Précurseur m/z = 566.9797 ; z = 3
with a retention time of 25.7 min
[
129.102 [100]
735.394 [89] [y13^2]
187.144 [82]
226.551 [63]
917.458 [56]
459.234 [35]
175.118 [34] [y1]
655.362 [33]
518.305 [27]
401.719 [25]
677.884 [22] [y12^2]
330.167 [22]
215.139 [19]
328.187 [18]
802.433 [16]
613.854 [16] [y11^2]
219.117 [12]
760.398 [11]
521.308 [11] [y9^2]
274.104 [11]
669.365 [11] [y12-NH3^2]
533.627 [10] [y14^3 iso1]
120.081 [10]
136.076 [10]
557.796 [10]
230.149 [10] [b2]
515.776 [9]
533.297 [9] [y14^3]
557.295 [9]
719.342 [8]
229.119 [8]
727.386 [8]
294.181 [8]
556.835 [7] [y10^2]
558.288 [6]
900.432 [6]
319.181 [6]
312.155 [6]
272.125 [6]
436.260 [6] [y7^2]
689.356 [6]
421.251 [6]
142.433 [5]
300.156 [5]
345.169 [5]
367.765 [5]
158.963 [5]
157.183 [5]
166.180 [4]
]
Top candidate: TKDQNAAVVQEALRR 99%
Formula: C70H123N25O24
Mass error: -0.0 ppm
Share of listed intensity explained: 25%
Bond coverage: 8 of 14
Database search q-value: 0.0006
Protein: 60S ribosomal protein L10 (DAEQUDRAFT_732356, A0A165LNC9)
Measured neutral mass: 1697.917 Da
Stretches of unproven order: A7-V8, V9-R14

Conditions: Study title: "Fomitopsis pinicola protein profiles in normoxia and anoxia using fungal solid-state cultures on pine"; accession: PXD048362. The sample originates from Fomitopsis pinicola. Enzymatic digestion was performed using trypsin. Tandem mass spectra were obtained on Orbitrap Exploris 480.